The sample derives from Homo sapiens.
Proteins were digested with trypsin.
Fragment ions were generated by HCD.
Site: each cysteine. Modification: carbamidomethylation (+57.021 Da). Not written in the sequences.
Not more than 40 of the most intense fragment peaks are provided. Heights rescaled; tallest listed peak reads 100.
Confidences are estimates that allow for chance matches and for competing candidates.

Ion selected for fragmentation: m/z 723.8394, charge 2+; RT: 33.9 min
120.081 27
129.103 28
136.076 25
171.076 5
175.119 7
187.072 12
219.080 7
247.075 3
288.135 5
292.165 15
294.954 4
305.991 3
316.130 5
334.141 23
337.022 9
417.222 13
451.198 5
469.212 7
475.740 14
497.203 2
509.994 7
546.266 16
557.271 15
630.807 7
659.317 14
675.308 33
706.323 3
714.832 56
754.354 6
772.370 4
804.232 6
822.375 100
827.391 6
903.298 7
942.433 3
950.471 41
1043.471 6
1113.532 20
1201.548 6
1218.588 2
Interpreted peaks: y1 +R at 175.119 | y3 +QN at 417.222 | y4 +E at 546.266 | y5 +E at 675.308 | y6 +F at 822.375 | y7 +K at 950.471 | y7++ at 475.740 | y8 +Y at 1113.532 | y8++ at 557.271 | y9++ +F at 630.807 | y10++ +G at 659.317 | b2 +EG at 187.072 | b3 +F at 334.141 | b4 +Y at 497.203 | b6 +KF at 772.370 | b3-H2O at 316.130 | b6-H2O at 754.354 | a4 at 469.212 | precursor-H2O++ at 714.832 | int(YK) at 292.165 | F immonium at 120.081 | Y immonium at 136.076
Potential peptides:
#1 EGFYKFEEQNR (99%)
Precursor error: +4.6 ppm
Intensity explained: 80%
Cleavages seen: 9 of 10
Source protein: Microphthalmia-associated transcription factor (MITF, O75030)
Residues: 194-204
Protein's organism: Homo sapiens
Observed mass: 1445.664 Da
Order not fixed by the main ion series: Q9-N10